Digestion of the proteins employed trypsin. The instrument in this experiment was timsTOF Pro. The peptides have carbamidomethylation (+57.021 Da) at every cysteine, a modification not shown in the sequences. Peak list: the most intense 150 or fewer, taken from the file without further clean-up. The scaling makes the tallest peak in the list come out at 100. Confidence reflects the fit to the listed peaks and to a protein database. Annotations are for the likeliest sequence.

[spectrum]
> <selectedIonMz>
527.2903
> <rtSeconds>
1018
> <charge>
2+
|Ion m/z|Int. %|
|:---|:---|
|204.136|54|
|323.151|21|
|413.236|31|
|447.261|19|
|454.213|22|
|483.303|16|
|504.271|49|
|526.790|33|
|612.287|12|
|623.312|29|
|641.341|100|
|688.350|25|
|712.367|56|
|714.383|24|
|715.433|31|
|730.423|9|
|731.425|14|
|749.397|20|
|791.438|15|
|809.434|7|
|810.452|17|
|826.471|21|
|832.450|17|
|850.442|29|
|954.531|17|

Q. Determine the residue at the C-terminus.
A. Residue: lysine (K).

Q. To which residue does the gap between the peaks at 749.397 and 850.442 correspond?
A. A difference of 101.045 is observed; it matches threonine (T), residue mass 101.048.

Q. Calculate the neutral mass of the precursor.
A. That works out to 1052.566 Da: (m/z − 1.00728) × 2.

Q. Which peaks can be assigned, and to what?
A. y2+ 204.136 | y5+ 447.261 | y6+ 504.271 | y7+ 641.341 | y8+ 712.367 | b4+ 413.236 | b8+ 749.397 | b9+ 850.442

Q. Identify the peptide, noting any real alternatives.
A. DLLAHGAATGK (99%)

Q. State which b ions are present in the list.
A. b4, b8 and b9.